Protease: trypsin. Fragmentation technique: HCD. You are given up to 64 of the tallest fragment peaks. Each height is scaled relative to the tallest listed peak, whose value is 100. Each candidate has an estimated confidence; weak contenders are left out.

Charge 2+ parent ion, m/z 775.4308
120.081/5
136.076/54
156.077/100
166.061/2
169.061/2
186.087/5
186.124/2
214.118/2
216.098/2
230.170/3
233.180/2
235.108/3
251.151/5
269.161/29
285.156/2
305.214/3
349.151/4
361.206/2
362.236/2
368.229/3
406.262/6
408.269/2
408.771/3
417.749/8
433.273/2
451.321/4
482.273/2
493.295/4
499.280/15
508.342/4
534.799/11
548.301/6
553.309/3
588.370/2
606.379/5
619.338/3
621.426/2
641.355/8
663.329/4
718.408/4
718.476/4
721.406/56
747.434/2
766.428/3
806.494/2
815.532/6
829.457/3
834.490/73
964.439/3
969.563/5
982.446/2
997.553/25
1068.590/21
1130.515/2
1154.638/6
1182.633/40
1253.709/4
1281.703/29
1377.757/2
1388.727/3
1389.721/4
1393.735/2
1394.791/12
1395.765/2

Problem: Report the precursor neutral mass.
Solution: Multiplying (m/z − 1.00728) by 2 gives a neutral mass of 1548.847 Da.

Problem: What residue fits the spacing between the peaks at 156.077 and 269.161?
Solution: With a residue mass of 113.084, leucine or isoleucine (L/I) matches the gap of 113.084.

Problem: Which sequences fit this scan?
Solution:
- [TMTpro]-TSLDLYANVIH (prob. 99%)

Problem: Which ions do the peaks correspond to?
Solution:
136.076	Y immonium
156.077	y1
186.087	internal-AN
186.124	internal-NV-CO
214.118	internal-NV
235.108	internal-YA
251.151	y2-H2O
269.161	y2
285.156	internal-ANV
305.214	cleaved tag
349.151	internal-YAN
368.229	y3
406.262	b1
482.273	y4
493.295	b2
553.309	y5
588.370	b3-H2O
606.379	b3
721.406	b4
766.428	precursor-H2O++
806.494	a5
829.457	y7
834.490	b5
969.563	a6
997.553	b6
1068.590	b7
1154.638	a8
1182.633	b8
1253.709	a9
1281.703	b9
1377.757	b10-NH3
1394.791	b10

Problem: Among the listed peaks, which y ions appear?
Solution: y1, y2, y3, y4, y5 and y7.

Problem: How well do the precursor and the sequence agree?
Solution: A theoretical m/z of 775.4309 puts the error at -0.1 ppm.